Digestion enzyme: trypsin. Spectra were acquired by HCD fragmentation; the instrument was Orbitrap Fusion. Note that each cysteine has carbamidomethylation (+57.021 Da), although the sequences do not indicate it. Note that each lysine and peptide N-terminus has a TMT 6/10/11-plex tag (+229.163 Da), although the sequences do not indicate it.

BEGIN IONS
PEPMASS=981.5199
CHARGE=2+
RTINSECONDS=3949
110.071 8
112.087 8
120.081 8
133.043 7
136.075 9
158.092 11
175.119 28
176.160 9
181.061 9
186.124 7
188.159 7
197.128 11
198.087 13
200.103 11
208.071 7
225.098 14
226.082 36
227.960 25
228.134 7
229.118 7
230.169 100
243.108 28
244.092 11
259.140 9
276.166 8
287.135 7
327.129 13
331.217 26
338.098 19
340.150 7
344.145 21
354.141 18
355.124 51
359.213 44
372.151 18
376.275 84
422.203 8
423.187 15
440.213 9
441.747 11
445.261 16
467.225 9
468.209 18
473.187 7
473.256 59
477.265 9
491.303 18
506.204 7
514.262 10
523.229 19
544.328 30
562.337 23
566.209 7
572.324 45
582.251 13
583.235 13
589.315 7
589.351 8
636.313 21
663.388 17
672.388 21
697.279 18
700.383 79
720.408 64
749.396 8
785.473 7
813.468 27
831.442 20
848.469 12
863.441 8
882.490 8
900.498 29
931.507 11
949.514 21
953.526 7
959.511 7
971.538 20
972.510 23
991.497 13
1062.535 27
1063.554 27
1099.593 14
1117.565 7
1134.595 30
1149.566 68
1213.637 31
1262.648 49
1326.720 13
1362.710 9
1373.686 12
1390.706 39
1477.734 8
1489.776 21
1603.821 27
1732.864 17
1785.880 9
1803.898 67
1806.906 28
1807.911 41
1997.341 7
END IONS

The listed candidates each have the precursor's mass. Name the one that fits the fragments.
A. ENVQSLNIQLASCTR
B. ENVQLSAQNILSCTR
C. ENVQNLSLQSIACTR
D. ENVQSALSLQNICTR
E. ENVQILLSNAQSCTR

B, i.e. ENVQLSAQNILSCTR.

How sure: confident
Fragment assignments:
whole tag	230.169
b4	700.383
y10	1149.566
b2	473.256
y11	1262.648
b3	572.324
b1	359.213
y12	1390.706
b9	1213.637
a3	544.328
b6	900.498
y1	175.119
internal-QN	243.108
y14	1603.821
y9	1062.535
b5	813.468
a1	331.217
precursor-H2O++	972.510
y5	636.313
y13	1489.776
a4	672.388
b7	971.538
y4	523.229
a2	445.261
b8	1099.593
b10	1326.720
y8	991.497
y12-NH3	1373.686
internal-AQ	200.103
y1-NH3	158.092
y2-NH3	259.140
y7	863.441
immonium R-NH3	112.087
b6-H2O	882.490
y6	749.396
y2	276.166
internal-VQ	228.134
immonium C(cam)	133.043
b7-H2O	953.526
internal-SAQ	287.135
y4-NH3	506.204
a5	785.473